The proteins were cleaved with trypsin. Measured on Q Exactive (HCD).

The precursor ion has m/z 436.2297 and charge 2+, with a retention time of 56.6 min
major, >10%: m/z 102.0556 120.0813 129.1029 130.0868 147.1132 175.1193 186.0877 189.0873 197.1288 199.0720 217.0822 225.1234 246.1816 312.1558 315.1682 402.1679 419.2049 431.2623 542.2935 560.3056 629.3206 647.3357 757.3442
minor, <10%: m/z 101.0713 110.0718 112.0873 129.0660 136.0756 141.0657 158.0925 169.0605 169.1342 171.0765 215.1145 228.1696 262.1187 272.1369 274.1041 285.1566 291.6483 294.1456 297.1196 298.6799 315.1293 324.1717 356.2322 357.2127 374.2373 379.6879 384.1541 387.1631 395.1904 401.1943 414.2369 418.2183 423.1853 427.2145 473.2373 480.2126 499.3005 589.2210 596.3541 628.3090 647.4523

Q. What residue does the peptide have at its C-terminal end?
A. K = lysine.

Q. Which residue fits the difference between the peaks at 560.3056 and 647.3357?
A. gap=87.0301; residue=serine (S); residue mass=87.0320

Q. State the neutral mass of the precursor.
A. A neutral mass of 870.445 Da follows from (m/z − 1.00728) × 2.

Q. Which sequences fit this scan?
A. (-17.03)-QLSEGQVK
Match probability: 0.99

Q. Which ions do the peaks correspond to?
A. y1 +K = 147.1132; y2 +V = 246.1816; y3 +Q = 374.2373; y4 +G = 431.2623; y5 +E = 560.3056; y6 +S = 647.3357; y6++ = 324.1717; b2 +(-17.03)-QL = 225.1234; b3 +S = 312.1558; y1-H2O = 129.1029; y1-NH3 = 130.0868; y2-H2O = 228.1696; y3-H2O = 356.2322; y3-NH3 = 357.2127; y4-NH3 = 414.2369; y5-H2O = 542.2935; y6-H2O = 629.3206; y6-H2O++ = 315.1682; b3-H2O = 294.1456; b4-H2O = 423.1853; b5-H2O = 480.2126; a2 = 197.1288; internal GQ-CO = 158.0925; internal GQ = 186.0877; internal SE-CO = 189.0873; internal SE-H2O = 199.0720; internal SE = 217.0822; internal SEG = 274.1041; internal GQV = 285.1566; internal EGQ-H2O = 297.1196; internal EGQ = 315.1293; imm. Q = 101.0713; imm. E = 102.0556

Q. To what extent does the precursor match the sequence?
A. m/z calculated: 436.2296. Resulting error: +0.2 ppm.